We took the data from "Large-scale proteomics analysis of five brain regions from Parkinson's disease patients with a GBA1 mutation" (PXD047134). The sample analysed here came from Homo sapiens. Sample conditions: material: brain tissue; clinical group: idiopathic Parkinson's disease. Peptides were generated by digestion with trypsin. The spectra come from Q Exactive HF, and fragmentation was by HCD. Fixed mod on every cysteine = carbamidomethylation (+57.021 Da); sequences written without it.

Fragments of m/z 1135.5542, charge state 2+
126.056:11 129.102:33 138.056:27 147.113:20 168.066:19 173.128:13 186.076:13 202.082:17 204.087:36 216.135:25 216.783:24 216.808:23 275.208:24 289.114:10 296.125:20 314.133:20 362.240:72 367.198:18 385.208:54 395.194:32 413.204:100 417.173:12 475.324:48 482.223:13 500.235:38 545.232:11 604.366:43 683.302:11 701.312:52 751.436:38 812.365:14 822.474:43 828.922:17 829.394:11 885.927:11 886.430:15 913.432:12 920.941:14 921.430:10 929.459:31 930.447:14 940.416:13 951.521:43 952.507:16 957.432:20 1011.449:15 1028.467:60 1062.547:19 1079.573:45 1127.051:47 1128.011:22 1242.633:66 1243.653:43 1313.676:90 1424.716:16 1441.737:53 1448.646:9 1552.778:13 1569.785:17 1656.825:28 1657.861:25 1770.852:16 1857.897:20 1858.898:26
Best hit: (pyro)-QTTVSNSQQAYQEAFEISKK - very strong, 99%
Modifications: cyclisation to pyroglutamate on the N-terminus; Formula: C98H152N26O36; Error: +3.3 ppm; Backbone bonds with an ion: 17 of 19; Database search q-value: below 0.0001; Source protein: 14-3-3 protein beta/alpha (YWHAB, P31946); Position in protein: 141-160; Residues the ladder does not order: Q1-T3
Peak annotations: 147.113 is y1, 275.208 is y2, 362.240 is y3, 475.324 is y4, 604.366 is y5, 751.436 is y6, 822.474 is y7, 951.521 is y8, 1079.573 is y9, 1242.633 is y10, 1313.676 is y11, 1441.737 is y12, 1569.785 is y13, 1656.825 is y14, 828.922 is y14^2, 1770.852 is y15, 885.927 is y15^2, 1857.897 is y16, 929.459 is y16^2, 314.133 is b3, 413.204 is b4, 500.235 is b5, 701.312 is b7, 957.432 is b9, 1028.467 is b10, 1448.646 is b13, 129.102 is y1-H2O, 1062.547 is y9-NH3, 1424.716 is y12-NH3, 1552.778 is y13-NH3, 920.941 is y16-NH3^2, 296.125 is b3-H2O, 395.194 is b4-H2O, 482.223 is b5-H2O, 683.302 is b7-H2O, 1011.449 is b10-NH3, 385.208 is a4, 1127.051 is precursor-NH3^2, 202.082 is SN internal, 216.135 is SK internal, 289.114 is SNS internal, 417.173 is SNSQ internal, 886.430 is y15^2 iso1, 1858.898 is y16 iso1